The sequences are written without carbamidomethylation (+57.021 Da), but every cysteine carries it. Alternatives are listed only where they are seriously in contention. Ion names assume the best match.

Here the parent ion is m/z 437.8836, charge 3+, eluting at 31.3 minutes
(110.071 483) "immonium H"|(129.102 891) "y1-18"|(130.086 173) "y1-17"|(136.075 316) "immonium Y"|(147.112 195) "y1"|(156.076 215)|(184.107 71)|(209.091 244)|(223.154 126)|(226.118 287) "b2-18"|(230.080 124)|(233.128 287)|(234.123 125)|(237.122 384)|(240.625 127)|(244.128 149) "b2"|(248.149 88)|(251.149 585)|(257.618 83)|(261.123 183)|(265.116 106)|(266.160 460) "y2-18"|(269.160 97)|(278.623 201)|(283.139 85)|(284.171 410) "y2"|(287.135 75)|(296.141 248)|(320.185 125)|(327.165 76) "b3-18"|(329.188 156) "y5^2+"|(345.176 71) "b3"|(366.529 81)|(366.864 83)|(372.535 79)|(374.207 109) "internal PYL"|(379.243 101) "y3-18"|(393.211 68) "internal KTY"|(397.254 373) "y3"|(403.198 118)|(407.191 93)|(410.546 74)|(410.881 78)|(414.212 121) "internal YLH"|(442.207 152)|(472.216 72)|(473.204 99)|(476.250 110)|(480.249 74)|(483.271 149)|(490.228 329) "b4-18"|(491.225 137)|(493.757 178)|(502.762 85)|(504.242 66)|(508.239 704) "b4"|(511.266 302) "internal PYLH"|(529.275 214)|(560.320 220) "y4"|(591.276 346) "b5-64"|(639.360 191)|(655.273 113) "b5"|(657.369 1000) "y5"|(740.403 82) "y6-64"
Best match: DKTYM(ox)PYLHK 0.99
Modifications: oxidation on M5; Explained intensity: 57%; Cleavages seen: 8 of 9; Protein: Beta-galactosidase-1-like protein 3 (GLB1L3, Q8NCI6); Protein positions: 234-243; Taxon: Homo sapiens; Measured neutral mass: 1310.629 Da; Order not shown by the fragments: D1-K2

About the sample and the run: The biological source of the sample is Homo sapiens. enzyme=trypsin. Fragmentation by HCD.